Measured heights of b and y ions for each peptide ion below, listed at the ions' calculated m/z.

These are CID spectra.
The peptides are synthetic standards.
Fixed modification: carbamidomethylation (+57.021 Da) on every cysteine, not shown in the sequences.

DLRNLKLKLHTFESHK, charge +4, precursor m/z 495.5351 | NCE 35
147.113 3 y(1)
229.118 2 b(2)
284.172 2 y(2)
324.161 3 y(5)^2
365.573 6 b(9)^3
371.204 12 y(3)
374.685 11 y(6)^2
376.205 3 y(9)^3
385.219 3 b(3)
411.259 45 b(10)^3
413.900 5 y(10)^3
427.266 9 b(7)^2
443.214 5 y(7)^2
444.942 37 b(11)^3
456.598 5 y(11)^3
499.262 3 b(4)
500.246 6 y(4)
536.979 17 b(13)^3
547.856 3 b(9)^2
563.804 6 y(9)^2
565.990 6 b(14)^3
584.341 12 y(14)^3
611.676 100 b(15)^3
612.346 75 b(5)
616.385 48 b(10)^2
620.346 23 y(10)^2
622.035 38 y(15)^3
647.315 11 y(5)
666.909 3 b(11)^2
740.441 9 b(6)
748.362 8 y(6)
804.965 8 b(13)^2
848.481 5 b(14)^2
853.525 3 b(7)

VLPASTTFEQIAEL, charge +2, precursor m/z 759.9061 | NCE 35
261.145 17 y(2)
310.213 2 b(3)
332.182 24 y(3)
381.250 22 b(4)
445.266 15 y(4)
468.282 15 b(5)
569.329 24 b(6)
573.324 37 y(5)
670.377 29 b(7)
702.367 68 y(6)
817.445 68 b(8)
849.435 24 y(7)
946.488 44 b(9)
950.483 29 y(8)
1051.531 12 y(9)
1074.547 49 b(10)
1138.563 34 y(10)
1187.631 95 b(11)
1258.668 100 b(12)
1306.652 7 y(12)
1387.710 22 b(13)

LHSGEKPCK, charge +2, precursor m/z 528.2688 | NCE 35
251.150 59 b(2)
338.182 10 b(3)
403.197 2 y(7)^2
404.196 14 y(3)
455.216 12 b(8)^2
471.727 43 y(8)^2
652.341 8 b(6)
661.334 6 y(5)
718.355 22 y(6)
805.387 100 y(7)
909.425 8 b(8)

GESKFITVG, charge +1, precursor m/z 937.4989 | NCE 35
402.198 2 b(4)
549.267 9 b(5)
662.351 35 b(6)
664.403 1 y(6)
751.435 7 y(7)
763.398 20 b(7)
862.467 100 b(8)

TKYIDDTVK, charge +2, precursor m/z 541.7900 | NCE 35
230.150 21 b(2)
347.229 8 y(3)
393.213 12 b(3)
462.256 20 y(4)
468.737 1 b(8)^2
491.266 8 y(8)^2
506.297 6 b(4)
577.283 9 y(5)
621.324 16 b(5)
690.367 24 y(6)
736.351 6 b(6)
853.430 100 y(7)
936.467 5 b(8)

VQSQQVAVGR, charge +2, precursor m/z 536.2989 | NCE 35
175.119 15 y(1)
228.134 31 b(2)
232.140 35 y(2)
251.161 1 y(5)^2
315.166 5 b(3)
331.209 18 y(3)
379.219 4 y(7)^2
402.246 32 y(4)
422.735 9 y(8)^2
443.225 7 b(4)
486.765 14 y(9)^2
501.314 19 y(5)
571.283 9 b(5)
629.373 14 y(6)
670.352 11 b(6)
741.389 9 b(7)
757.432 13 y(7)
840.457 25 b(8)
844.464 100 y(8)
897.479 18 b(9)

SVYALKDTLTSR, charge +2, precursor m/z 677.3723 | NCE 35
262.151 2 y(2)
331.697 7 b(6)^2
350.171 16 b(3)
363.199 7 y(3)
389.211 2 b(7)^2
410.730 3 y(7)^2
421.208 17 b(4)
467.272 9 y(8)^2
476.283 8 y(4)
496.277 3 b(9)^2
502.790 18 y(9)^2
534.292 10 b(5)
546.800 4 b(10)^2
577.330 46 y(5)
584.322 100 y(10)^2
590.316 7 b(11)^2
633.856 50 y(11)^2
662.387 13 b(6)
692.357 64 y(6)
777.414 17 b(7)
820.452 67 y(7)
878.462 6 b(8)
933.536 36 y(8)
991.546 6 b(9)
1004.573 22 y(9)
1092.594 3 b(10)
1167.637 13 y(10)
1179.626 1 b(11)

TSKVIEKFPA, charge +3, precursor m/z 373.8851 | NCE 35
187.108 7 y(2)
189.087 7 b(2)
265.171 3 b(5)^2
296.160 39 y(5)^2
317.182 6 b(3)
329.692 17 b(6)^2
334.176 6 y(3)
352.703 18 y(6)^2
416.250 10 b(4)
462.271 12 y(4)
466.284 25 y(8)^2
467.274 19 b(8)^2
509.800 100 y(9)^2
515.800 21 b(9)^2
529.334 6 b(5)
591.314 32 y(5)
704.398 3 y(6)

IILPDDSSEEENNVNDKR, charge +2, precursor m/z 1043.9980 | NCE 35
303.214 6 y(2)
532.284 4 y(4)
559.265 1 y(9)^2
631.352 5 y(5)
667.366 4 b(6)
710.819 11 y(12)^2
745.395 30 y(6)
754.398 1 b(7)
768.332 15 y(13)^2
825.846 3 y(14)^2
841.430 4 b(8)
859.438 9 y(7)
874.372 100 y(15)^2
930.914 20 y(16)^2
970.473 7 b(9)
987.456 8 y(17)^2
988.481 9 y(8)
1099.515 3 b(10)
1117.523 11 y(9)
1228.558 5 b(11)
1246.566 1 y(10)
1333.598 5 y(11)
1342.601 2 b(12)
1420.630 12 y(12)
1535.657 4 y(13)
1555.712 2 b(14)
1747.737 9 y(15)
1784.782 3 b(16)

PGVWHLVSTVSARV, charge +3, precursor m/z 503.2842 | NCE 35
155.081 2 b(2)
173.116 2 y(3)^2
216.632 1 y(4)^2
254.150 3 b(3)
266.166 3 y(5)^2
274.187 2 y(2)
289.148 26 b(5)^2
316.690 2 y(6)^2
345.690 73 b(6)^2
360.206 3 y(7)^2
395.224 81 b(7)^2
409.740 1 y(8)^2
432.257 89 y(4)
438.740 16 b(8)^2
440.229 3 b(4)
466.282 4 y(9)^2
489.264 9 b(9)^2
531.325 38 y(5)
534.812 4 y(10)^2
538.798 10 b(10)^2
577.288 39 b(5)
582.314 6 b(11)^2
627.851 10 y(11)^2
632.373 26 y(6)
677.385 10 y(12)^2
690.372 28 b(6)
695.883 9 b(13)^2
705.896 18 y(13)^2
719.405 100 y(7)
789.441 13 b(7)
818.473 27 y(8)
876.473 4 b(8)
931.557 4 y(9)
977.520 4 b(9)

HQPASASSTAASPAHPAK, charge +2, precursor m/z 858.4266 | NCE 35
266.125 11 b(2)
315.203 5 y(3)
434.215 2 b(4)
452.262 1 y(4)
592.284 2 b(6)
620.352 6 y(6)
679.316 2 b(7)
701.329 4 b(15)^2
707.383 6 y(7)
725.868 12 y(16)^2
766.348 2 b(8)
785.374 7 b(17)^2
789.897 10 y(17)^2
849.458 15 y(9)
938.433 2 b(10)
950.505 4 y(10)
1009.470 4 b(11)
1037.537 3 y(11)
1096.502 7 b(12)
1124.569 9 y(12)
1195.607 3 y(13)
1264.592 5 b(14)
1282.639 2 y(14)
1401.651 11 b(15)
1450.729 100 y(16)